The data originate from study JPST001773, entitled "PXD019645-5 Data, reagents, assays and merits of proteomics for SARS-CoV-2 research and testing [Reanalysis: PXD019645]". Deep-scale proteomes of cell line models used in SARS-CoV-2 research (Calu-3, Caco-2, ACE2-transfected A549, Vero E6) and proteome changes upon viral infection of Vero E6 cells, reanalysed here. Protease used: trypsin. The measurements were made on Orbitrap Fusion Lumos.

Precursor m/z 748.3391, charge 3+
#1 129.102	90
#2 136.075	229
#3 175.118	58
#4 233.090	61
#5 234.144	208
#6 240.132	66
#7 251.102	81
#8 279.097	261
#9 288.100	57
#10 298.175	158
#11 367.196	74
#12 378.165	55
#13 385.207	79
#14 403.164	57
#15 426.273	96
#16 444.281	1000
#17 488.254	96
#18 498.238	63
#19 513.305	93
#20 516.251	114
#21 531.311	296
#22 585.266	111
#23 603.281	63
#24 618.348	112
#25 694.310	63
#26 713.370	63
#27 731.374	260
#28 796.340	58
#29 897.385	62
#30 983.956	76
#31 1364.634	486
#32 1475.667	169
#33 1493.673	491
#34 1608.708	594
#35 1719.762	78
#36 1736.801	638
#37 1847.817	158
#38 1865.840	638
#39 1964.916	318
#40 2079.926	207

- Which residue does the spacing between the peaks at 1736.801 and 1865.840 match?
  Delta = 129.039; match: glutamate (E) (residue mass 129.043).

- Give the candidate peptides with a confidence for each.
  YDVEKDEPVRDENGYC(+57.02)VR
Estimated confidence: firm, 99%
Competing matches: none found

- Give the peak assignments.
  175.118 y1
897.385 y7
1364.634 y11
1493.673 y12
1608.708 y13
1736.801 y14
1865.840 y15
1964.916 y16
2079.926 y17
279.097 b2
378.165 b3
1475.667 b12
796.340 y13-NH3 2+
1719.762 y14-NH3
1847.817 y15-H2O
251.102 a2
136.075 imm(Y)

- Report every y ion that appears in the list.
  y1, y7, y11, y12, y13, y14, y15, y16 and y17.

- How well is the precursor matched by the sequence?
  Error -0.3 ppm vs. calculated m/z 748.3393.

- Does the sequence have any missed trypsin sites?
  2 altogether: after K5 and R10.

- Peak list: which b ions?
  b2, b3 and b12.